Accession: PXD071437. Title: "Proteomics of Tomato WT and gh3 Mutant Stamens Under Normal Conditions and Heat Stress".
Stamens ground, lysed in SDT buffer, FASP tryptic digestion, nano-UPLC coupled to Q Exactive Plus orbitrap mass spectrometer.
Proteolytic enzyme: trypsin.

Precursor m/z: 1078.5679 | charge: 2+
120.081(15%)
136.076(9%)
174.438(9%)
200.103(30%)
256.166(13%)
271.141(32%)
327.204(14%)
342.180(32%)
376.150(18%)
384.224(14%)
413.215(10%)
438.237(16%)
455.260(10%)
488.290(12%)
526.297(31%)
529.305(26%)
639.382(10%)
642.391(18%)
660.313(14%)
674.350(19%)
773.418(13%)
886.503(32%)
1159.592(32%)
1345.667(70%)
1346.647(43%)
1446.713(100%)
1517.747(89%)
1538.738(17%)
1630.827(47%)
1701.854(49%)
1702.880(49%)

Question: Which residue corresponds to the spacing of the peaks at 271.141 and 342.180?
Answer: The separation is 71.039, consistent with alanine (A) at residue mass 71.037.

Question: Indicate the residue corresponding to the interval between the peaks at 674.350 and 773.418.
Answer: The gap equals 99.068 and corresponds to valine (V), which has a residue mass of 99.068.

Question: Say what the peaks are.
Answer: 200.103 -> b(2) | 256.166 -> internal AAI | 271.141 -> b(3) | 327.204 -> internal AAIA | 342.180 -> b(4) | 384.224 -> internal QAAI | 438.237 -> b(5)-NH3 | 455.260 -> b(5) | 488.290 -> y(4) | 526.297 -> b(6) | 639.382 -> b(7) | 674.350 -> y(6) | 773.418 -> y(7) | 886.503 -> y(8) | 1159.592 -> y(11) | 1345.667 -> y(13) | 1446.713 -> y(14) | 1517.747 -> y(15) | 1630.827 -> y(16) | 1701.854 -> y(17)

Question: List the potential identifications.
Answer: AQAAIALATGEASDIVGEELAR
Posterior probability: 99%